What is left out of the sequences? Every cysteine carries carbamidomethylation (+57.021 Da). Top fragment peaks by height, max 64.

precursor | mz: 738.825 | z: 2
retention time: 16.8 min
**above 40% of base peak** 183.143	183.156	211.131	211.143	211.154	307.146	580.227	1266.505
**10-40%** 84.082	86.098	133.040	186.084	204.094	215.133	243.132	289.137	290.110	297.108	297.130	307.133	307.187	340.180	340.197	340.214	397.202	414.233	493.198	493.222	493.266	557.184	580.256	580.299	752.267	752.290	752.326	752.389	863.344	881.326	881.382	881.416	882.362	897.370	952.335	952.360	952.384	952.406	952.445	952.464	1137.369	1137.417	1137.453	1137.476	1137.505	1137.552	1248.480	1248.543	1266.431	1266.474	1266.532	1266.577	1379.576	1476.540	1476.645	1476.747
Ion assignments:
ion	m/z
a2	183.14
b2	211.14
y5	580.23
y2	307.15
y12	1266.51
y11	1137.45
y7	752.29
y13	1379.58
b3	340.18
y2-H2O	289.14
y9	952.36
b9	897.37
y4	493.20
y8	881.33
imm. L/I	86.10
b4	397.20
y2-NH3	290.11
y12-H2O	1248.48
imm. C(cam)	133.04
y8-H2O	863.34
imm. K-NH3	84.08
Likeliest peptide: PLEGQAEGDSGECK
Match confidence: 90%
Molecular formula: C58H93N17O26S | Intensity explained: 38% | Measured neutral mass: 1475.635 Da | Order taken from the database: G8-D9, G11-E12, C13-K14

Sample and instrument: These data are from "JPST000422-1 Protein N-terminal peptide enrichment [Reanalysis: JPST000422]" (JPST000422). Recorded for this sample: run type: fraction series; organism: Homo sapiens; strain: HEK293T; material: cells; extract: TrypN digest, SCX salt gradient fractionation; fraction: SCX fraction 18. The protease here was trypsin. Data acquired on Orbitrap Fusion Lumos.